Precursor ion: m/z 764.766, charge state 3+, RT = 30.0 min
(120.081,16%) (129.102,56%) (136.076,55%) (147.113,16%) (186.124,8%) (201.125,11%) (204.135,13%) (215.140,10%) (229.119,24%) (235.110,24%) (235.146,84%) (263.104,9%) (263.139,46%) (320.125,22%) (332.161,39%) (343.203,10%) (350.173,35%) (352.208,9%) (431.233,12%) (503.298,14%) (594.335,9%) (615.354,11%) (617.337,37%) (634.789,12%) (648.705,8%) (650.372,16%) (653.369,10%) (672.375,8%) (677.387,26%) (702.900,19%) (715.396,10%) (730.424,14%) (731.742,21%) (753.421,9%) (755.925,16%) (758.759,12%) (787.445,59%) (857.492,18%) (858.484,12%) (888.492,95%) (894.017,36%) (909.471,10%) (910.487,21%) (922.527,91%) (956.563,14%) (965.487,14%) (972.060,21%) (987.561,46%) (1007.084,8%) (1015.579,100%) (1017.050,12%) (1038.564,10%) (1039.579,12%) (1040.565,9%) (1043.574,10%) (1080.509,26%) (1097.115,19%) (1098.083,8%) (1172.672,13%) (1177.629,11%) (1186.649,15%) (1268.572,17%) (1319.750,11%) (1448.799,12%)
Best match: VYSVGPLKEFGKVTGINTVAGR
Estimated confidence: confident, 99%
Monoisotopic mass: 2291.2638 Da | Backbone bonds with an ion: 15 of 21 | Protein: Small ribosomal subunit protein uS2 (rps2, Q6LZG2) | Protein positions: 75-96 | Taxon: Methanococcus maripaludis
Marked peaks:
imm F: 120.081
imm Y: 136.076
GK internal: 186.124
VT internal: 201.125
a2: 235.146
b2: 263.139
b3-H2O: 332.161
b3: 350.173
b4-H2O: 431.233
y5: 503.298
PLKEF internal: 615.354
y6: 617.337
b12²⁺: 653.369
PLKEFG internal: 672.375
y20³⁺: 677.387
b13²⁺: 702.900
y7: 730.424
y21³⁺: 731.742
b14²⁺: 753.421
prec-H2O³⁺: 758.759
y8: 787.445
y9: 888.492
y17²⁺: 894.017
y18²⁺: 922.527
y19²⁺: 972.060
y10: 987.561
y20²⁺: 1015.579
y21²⁺: 1097.115
y12: 1172.672
b11: 1177.629
y13: 1319.750
y14: 1448.799

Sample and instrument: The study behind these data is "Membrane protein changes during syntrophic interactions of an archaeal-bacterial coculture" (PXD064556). Species in the dataset: Nitratidesulfovibrio vulgaris str. Hildenborough and Methanococcus maripaludis S2. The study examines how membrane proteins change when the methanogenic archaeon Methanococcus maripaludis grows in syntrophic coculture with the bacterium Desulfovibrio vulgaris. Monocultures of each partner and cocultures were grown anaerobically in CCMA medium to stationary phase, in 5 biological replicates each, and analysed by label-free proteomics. Recorded for this sample: treatment: monoculture; material: whole cells; medium: CCMA medium, anaerobic, 37 °C; time: stationary phase. Digestion of the proteins employed trypsin. Run on Orbitrap Exploris 480, fragmented with HCD.